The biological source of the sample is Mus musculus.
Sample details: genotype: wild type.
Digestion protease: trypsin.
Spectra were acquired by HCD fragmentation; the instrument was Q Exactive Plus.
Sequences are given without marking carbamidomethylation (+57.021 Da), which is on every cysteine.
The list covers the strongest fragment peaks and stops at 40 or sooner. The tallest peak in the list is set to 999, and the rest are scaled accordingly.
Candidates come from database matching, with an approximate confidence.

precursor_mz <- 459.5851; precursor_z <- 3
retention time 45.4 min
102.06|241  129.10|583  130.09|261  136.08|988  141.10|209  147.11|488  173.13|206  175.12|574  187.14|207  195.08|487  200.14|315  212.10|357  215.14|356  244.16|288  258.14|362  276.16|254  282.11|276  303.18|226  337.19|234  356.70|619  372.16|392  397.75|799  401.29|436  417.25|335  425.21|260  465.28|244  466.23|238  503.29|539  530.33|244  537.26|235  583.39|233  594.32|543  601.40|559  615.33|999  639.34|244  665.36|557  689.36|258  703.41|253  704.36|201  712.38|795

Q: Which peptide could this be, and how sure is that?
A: KPPAAEAPPLEEK [confident, 99%]

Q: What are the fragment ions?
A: 147.11 (y1), 276.16 (y2), 615.33 (y5), 712.38 (y6), 356.70 (y6++), 465.28 (b5), 594.32 (b6), 665.36 (b7), 129.10 (y1-H2O), 130.09 (y1-NH3), 258.14 (y2-H2O), 337.19 (internal PPAA), 466.23 (internal PPAAE), 537.26 (internal PPAAEA), 102.06 (immonium E)

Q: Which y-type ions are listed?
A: y1, y2, y5 and y6.